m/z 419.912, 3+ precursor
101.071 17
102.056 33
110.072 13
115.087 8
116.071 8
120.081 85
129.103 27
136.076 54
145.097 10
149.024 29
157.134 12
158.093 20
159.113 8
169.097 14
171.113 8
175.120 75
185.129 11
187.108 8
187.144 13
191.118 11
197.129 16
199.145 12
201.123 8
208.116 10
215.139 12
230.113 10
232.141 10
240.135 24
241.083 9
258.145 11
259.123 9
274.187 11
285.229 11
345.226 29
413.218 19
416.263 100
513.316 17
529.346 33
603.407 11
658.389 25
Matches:
  VSALTQEIAAVR | confident, 99%
Calculated monoisotopic mass: 1256.7089 Da | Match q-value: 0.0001 | From protein: Methyl-galactoside transport system permease (HMPREF9195_01201, A0AA87NM37) | Measured neutral mass: 1256.714 Da | Residues the ladder does not order: V1-S2, L4-Q6
Fragment ions: 416.26 y4 | 175.12 y1 | 102.06 immonium E | 529.35 y5 | 345.23 y3 | 658.39 y6 | 240.14 b3-H2O | 158.09 y1-NH3 | 101.07 immonium Q | 197.13 internal LT-H2O | 169.10 b2-H2O | 187.14 internal LT-CO | 215.14 internal LT | 157.13 internal AL-CO | 258.15 b3 | 274.19 y2 | 185.13 internal AL | 230.11 internal TQ | 159.11 a2 | 171.11 internal AV | 187.11 b2

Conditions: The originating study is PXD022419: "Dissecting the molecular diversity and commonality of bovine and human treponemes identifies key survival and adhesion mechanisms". Recorded for this sample: material: cell pellet. Cleaved with trypsin. The spectra were recorded on Q Exactive.